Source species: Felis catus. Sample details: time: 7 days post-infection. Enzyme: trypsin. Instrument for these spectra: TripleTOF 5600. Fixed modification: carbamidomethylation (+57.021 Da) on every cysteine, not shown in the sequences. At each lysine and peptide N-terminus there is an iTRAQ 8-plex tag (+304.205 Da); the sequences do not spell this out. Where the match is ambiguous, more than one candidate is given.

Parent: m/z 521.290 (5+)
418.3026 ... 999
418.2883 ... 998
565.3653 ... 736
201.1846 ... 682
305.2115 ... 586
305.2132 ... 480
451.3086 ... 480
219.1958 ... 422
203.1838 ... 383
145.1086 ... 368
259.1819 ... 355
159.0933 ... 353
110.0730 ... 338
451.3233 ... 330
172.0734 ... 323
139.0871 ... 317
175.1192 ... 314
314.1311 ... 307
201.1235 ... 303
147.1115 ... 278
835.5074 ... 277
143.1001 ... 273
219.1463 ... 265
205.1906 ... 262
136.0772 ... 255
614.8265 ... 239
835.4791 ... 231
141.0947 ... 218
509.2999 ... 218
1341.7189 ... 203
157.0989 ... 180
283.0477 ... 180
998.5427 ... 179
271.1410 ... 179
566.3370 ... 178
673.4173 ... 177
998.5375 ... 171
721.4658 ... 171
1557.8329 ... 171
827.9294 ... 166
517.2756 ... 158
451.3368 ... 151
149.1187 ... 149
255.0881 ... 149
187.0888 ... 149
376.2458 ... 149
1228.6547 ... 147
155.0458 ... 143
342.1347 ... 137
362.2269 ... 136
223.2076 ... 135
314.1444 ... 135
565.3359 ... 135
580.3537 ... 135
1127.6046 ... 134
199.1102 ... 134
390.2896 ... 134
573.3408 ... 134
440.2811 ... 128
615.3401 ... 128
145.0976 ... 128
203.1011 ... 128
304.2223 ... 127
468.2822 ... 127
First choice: LFVGNLPTDITEEDFKR
Conf.: almost certain, 99%
Mods: only the fixed ones | Formula: C104[13C]14H188N28[15N]2O35 | Matched intensity: 26% | Backbone bonds with an ion: 11 of 16 | Protein: Paraspeckle component 1 (PSPC1, A0ABI7ZLU1) | Protein's organism: Felis catus | Order taken from the database: V3-G4, T8-D9, E13-K16
Explained peaks: [(175.1192, "y1"), (998.5427, "y5"), (1127.6046, "y6"), (1228.6547, "y7"), (614.8265, "y7^2+"), (1341.7189, "y8"), (1557.8329, "y10"), (827.9294, "y11^2+"), (418.3026, "b1"), (565.3653, "b2"), (721.4658, "b4"), (835.5074, "b5"), (271.1410, "int. VGN"), (305.2132, "tag ion")]